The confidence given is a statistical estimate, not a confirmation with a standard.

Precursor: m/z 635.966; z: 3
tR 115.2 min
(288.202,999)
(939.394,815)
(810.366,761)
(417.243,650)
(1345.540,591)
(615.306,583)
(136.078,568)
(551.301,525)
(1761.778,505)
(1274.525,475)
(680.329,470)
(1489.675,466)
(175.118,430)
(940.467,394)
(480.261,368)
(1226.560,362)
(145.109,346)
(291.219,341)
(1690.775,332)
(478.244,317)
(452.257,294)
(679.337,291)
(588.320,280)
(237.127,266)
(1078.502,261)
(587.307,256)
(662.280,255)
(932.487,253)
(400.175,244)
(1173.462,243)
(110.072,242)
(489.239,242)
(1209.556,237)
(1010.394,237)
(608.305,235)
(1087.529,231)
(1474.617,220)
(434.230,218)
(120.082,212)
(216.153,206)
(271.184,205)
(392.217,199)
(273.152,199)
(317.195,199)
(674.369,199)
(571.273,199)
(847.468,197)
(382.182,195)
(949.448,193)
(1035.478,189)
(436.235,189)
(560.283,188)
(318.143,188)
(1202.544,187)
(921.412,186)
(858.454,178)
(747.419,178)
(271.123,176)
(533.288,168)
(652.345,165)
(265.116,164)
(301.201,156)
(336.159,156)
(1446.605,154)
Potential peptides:
* (+144.10)-ATYAEMREMFDEIR - secure, 99%
Elemental formula: C79[13C]3H128N21[15N]O26S2; Theoretical neutral mass: 1904.8883 Da; Cleavages seen: 10 of 13; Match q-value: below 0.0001; Source protein: Iron-sulfur cluster-binding protein (AFE_2555, B7J7M2); Residues: 2-15
Fragment ions: {"120.08": "Imm-F", "136.08": "Imm-Y", "145.11": "cleaved tag", "175.12": "y1", "288.20": "y2", "317.20": "b2", "417.24": "y3", "452.26": "a3", "480.26": "b3", "533.29": "b4-H2O", "551.30": "b4", "679.34": "y5", "680.33": "b5", "810.37": "y6", "921.41": "y7-H2O", "1078.50": "b8-H2O", "1209.56": "b9-H2O", "1226.56": "y9", "1489.68": "b11", "1690.78": "y13"}

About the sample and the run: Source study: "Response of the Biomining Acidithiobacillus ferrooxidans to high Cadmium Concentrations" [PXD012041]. Source species: Acidithiobacillus ferrooxidans ATCC 53993. Sample details: strain: ATCC 53993; material: cells; itraq mix: control (114), adapted to 100 mM CdSO4 (115), 60 min shock in 75 mM CdSO4 (116). Proteolysis: trypsin. Spectra from TripleTOF 5600.